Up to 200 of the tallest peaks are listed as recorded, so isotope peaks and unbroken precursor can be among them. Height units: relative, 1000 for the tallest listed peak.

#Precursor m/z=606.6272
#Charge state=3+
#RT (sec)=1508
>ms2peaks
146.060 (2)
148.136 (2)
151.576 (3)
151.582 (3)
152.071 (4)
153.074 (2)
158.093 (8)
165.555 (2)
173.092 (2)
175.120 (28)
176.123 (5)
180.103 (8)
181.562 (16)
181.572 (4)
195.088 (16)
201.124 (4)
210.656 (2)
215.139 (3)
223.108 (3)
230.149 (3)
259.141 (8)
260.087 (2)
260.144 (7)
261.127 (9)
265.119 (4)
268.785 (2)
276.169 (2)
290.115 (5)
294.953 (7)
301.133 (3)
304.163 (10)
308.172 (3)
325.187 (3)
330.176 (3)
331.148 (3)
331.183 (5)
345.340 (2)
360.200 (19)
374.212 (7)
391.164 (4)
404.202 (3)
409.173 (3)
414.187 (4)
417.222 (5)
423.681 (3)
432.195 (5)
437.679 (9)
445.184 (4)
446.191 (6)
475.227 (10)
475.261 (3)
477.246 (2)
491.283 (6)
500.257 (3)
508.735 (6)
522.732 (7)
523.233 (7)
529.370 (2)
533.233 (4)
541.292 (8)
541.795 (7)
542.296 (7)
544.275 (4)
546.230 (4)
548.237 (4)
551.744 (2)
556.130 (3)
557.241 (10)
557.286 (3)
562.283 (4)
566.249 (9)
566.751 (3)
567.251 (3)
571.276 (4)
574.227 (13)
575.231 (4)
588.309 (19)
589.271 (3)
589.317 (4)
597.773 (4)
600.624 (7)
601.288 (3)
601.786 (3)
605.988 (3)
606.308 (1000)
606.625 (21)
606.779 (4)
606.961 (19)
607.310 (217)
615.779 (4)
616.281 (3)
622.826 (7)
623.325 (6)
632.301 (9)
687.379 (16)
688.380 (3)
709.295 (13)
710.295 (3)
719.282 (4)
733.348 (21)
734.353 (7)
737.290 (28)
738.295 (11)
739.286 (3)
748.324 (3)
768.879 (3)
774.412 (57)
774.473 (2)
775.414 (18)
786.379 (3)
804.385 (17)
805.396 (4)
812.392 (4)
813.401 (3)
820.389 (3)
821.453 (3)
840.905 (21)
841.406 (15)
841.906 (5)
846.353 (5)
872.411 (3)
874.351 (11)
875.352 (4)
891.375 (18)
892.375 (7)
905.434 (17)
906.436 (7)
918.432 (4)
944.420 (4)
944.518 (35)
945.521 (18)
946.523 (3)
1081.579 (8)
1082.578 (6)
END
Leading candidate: HGSYEYHK[Acetyl]SVIDNAR (very strong, 99%)
Modifications: acetylation on K8
Formula: C79H116N24O26
Mass error: +5.8 ppm
Matched intensity: 26%
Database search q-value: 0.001
Taxon: Saccharomyces cerevisiae
Specificity: one end was not made by the enzyme
Fragment ions:
158.093	y1-NH3
175.120	y1
176.123	y1 iso1
195.088	b2
301.133	internal YH
308.172	internal HK[Acetyl]
360.200	y3
437.679	b7 2+
445.184	b4
475.227	y4
522.732	b8 2+
523.233	b8 2+ iso1
541.292	y9 2+
541.795	y9 2+ iso1
542.296	y9 2+ iso2
546.230	a5
557.241	b9-H2O 2+
566.249	b9 2+
566.751	b9 2+ iso1
567.251	b9 2+ iso2
574.227	b5
575.231	b5 iso1
588.309	y5
589.317	y5 iso1
600.624	precursor-H2O 3+
606.625	precursor 3+
606.961	precursor 3+ iso1
615.779	b10 2+
616.281	b10 2+ iso1
622.826	y10 2+
623.325	y10 2+ iso1
687.379	y6
688.380	y6 iso1
709.295	a6
710.295	a6 iso1
719.282	b6-H2O
737.290	b6
738.295	b6 iso1
768.879	y12 2+
774.412	y7
775.414	y7 iso1
812.392	y13 2+
840.905	y14 2+
841.406	y14 2+ iso1
841.906	y14 2+ iso2
846.353	a7
874.351	b7
875.352	b7 iso1
944.518	y8
945.521	y8 iso1
946.523	y8 iso2
1081.579	y9
1082.578	y9 iso1

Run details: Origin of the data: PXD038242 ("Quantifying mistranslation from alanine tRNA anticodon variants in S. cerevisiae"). Organism of origin: Saccharomyces cerevisiae. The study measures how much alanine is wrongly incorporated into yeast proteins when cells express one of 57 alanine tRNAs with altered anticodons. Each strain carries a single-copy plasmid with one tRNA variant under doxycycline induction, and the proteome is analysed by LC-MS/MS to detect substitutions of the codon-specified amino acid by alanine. Conditions of this sample: material: cells; medium: medium lacking leucine and uracil. The protease here was trypsin. Data were collected with HCD fragmentation on Orbitrap Eclipse.